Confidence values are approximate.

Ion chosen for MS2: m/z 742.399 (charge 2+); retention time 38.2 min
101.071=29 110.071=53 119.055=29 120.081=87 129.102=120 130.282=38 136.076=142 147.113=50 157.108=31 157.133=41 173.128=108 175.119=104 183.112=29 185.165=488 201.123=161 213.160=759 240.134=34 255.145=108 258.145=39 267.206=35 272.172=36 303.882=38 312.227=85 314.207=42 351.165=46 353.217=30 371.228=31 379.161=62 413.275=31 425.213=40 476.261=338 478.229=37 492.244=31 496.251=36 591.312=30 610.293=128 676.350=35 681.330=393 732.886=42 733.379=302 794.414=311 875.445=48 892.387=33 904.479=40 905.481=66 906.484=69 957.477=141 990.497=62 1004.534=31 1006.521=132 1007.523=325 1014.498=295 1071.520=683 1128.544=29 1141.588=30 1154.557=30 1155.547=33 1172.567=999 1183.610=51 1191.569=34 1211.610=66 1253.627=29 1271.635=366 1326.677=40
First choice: VLVTGGYIANAYSR
Estimated probability: 0.99
Molecular formula: C67H106N18O20
Backbone bonds with an ion: 11 of 13
Protein: Kelch-like protein 31 (KLHL31, Q9H511)
Position in protein: 468-481
Observed mass: 1482.783 Da
Peak assignments:
136.076,Imm-Y
157.108,y1-H2O
173.128,int. VT-CO
175.119,y1
183.112,int. VT-H2O
185.165,a2
201.123,int. VT
213.160,b2
240.134,int. VTG-H2O
258.145,int. VTG
312.227,b3
314.207,int. LVT
371.228,int. LVTG
379.161,int. TGGY
413.275,b4
425.213,y3
496.251,y4
610.293,y5
681.330,y6
794.414,y7
957.477,y8
1014.498,y9
1071.520,y10
1154.557,y11-H2O
1155.547,y11-NH3
1172.567,y11
1253.627,y12-H2O
1271.635,y12

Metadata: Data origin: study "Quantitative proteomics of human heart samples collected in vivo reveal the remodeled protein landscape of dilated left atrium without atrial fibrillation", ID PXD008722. organism=Homo sapiens. Experimental condition: material: right atrium biopsy; clinical group: mitral valve regurgitation; fraction: 6. enzyme=trypsin. Data were collected with HCD fragmentation on Q Exactive.